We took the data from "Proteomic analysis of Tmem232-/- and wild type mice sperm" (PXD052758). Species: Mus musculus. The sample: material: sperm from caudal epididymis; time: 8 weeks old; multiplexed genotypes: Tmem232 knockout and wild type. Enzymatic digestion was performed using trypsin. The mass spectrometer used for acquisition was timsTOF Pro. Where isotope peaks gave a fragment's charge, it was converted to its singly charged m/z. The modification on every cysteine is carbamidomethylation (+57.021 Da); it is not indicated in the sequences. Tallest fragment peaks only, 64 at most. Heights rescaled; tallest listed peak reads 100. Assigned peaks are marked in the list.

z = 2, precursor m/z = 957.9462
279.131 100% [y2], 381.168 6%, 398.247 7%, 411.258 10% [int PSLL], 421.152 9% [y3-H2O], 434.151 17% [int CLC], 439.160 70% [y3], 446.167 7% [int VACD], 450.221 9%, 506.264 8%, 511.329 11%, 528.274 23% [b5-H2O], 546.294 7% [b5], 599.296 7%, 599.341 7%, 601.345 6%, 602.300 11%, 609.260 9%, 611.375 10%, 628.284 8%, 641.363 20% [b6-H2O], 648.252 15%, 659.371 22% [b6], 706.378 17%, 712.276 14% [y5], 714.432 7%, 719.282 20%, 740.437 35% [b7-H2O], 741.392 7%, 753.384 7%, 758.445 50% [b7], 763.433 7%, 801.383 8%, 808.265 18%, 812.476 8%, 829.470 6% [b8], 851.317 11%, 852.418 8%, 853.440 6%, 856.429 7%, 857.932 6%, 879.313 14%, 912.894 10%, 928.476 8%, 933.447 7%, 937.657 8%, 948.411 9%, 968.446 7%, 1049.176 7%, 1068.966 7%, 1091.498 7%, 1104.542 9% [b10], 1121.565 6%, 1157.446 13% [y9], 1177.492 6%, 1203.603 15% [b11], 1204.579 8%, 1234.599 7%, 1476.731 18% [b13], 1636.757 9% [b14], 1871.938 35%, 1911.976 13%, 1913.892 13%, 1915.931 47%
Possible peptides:
1) TFPSLLVACDVCLCPY, 0.99
Mods: only the fixed ones | Matched intensity: 49% | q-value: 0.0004 | Order not shown by the fragments: T1-L5, C9-D10, C12-L13, P15-Y16